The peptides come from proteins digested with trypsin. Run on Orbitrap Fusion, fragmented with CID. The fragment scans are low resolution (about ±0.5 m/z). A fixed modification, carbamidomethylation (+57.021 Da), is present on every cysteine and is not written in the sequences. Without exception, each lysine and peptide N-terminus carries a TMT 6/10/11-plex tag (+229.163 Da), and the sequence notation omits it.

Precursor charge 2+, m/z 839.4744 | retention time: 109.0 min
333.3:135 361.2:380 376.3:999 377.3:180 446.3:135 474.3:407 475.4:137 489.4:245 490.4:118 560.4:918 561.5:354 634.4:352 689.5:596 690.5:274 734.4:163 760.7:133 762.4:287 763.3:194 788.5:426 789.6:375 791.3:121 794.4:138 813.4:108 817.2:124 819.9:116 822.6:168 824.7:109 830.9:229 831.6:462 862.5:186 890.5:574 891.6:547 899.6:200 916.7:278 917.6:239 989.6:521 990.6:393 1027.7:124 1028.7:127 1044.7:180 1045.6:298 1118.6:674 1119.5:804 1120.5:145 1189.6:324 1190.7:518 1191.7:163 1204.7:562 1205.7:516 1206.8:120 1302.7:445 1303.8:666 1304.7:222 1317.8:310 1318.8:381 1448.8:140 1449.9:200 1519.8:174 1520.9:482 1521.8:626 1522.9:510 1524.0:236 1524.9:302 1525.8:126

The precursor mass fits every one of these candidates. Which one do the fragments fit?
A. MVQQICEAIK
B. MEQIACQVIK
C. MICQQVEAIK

C, namely MICQQVEAIK. Tally of matched b and y ions: 10 for A, 8 for B and 18 for C.

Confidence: high
Fragment assignments: 376.3 y1+; 560.4 y3+; 1118.6 b7+; 689.5 y4+; 890.5 b5+; 1204.7 y8+; 989.6 b6+; 1205.7 y8+ M+1; 1302.7 b9+; 788.5 y5+; 474.3 b2+; 990.6 b6+ M+1; 361.2 b1+; 561.5 y3+ M+1; 634.4 b3+; 1189.6 b8+; 1317.8 y9+; 762.4 b4+; 916.7 y6+; 690.5 y4+ M+1; 489.4 y2+; 899.6 y6-NH3+; 377.3 y1+ M+1; 1044.7 y7+; 734.4 a4+; 475.4 b2+ M+1; 333.3 a1+; 446.3 a2+; 1027.7 y7-NH3+